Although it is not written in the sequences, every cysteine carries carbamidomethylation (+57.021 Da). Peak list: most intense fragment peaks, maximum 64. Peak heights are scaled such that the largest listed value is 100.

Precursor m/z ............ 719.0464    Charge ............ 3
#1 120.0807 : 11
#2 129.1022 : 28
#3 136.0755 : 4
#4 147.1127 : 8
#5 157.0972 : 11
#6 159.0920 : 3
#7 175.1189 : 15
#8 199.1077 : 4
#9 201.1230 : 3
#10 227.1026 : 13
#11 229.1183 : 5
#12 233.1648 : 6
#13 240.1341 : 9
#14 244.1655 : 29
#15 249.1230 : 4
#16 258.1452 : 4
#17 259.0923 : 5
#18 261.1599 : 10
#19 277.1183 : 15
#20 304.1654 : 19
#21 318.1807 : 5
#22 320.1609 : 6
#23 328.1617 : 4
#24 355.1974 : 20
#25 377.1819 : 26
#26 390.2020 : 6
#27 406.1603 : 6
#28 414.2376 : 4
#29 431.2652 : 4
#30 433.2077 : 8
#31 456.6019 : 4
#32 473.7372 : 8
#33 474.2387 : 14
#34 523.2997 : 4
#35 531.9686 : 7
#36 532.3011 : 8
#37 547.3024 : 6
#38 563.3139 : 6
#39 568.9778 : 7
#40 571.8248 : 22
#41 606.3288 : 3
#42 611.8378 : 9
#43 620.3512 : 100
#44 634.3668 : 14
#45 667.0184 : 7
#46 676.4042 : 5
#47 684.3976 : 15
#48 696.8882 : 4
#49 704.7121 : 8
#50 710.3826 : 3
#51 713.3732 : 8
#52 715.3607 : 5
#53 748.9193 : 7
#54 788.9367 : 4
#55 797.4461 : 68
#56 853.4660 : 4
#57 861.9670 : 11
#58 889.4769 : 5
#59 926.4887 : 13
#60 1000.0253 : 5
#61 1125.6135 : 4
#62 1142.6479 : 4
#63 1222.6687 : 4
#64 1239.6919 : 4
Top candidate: [Carbamyl]-LFEEPEKPPPTGRPPAPPR
Confidence: confident, 99%
PTMs: carbamylation on the N-terminus
Monoisotopic mass: 2154.1222 Da
Precursor error: -2.2 ppm
Protein: Phosphatidylinositol 3,4,5-trisphosphate 5-phosphatase 2 (INPPL1, O15357)
Observed mass: 2154.117 Da
Peak labels: y12^2+ at 620.3512; y15^2+ at 797.4461; a1 at 129.1022; y11^2+ at 571.8248; internal-PEK at 355.1974; b2 at 304.1654; y1 at 175.1189; y13^2+ at 684.3976; internal-FE at 277.1183; y6 at 634.3668; y17^2+ at 926.4887; internal-EP at 227.1026; b1 at 157.0972; y16^2+ at 861.9670; imm F at 120.0807; y12-NH3^2+ at 611.8378; internal-EK-H2O at 240.1341; b3 at 433.2077; p-NH3^3+ at 713.3732; y14^2+ at 748.9193; y18^3+ at 667.0184; internal-FEE at 406.1603; y11-NH3^2+ at 563.3139; internal-EE at 259.0923; y18^2+ at 1000.0253; y12-NH3 at 1222.6687; internal-FE-CO at 249.1230; internal-PT at 199.1077; y11-NH3 at 1125.6135; y12 at 1239.6919; y11 at 1142.6479; internal-EK at 258.1452; y15-NH3^2+ at 788.9367; y10^2+ at 523.2997

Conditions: Source species: Homo sapiens. Experimental condition: clinical group: histologically normal; time: adult; material: monocytes; extract: basic reversed-phase peptide fractionation; method: basic reversed-phase fractionation, LTQ Orbitrap Elite; fraction: 06. The proteins had been digested by trypsin. Ion dissociation was performed by HCD.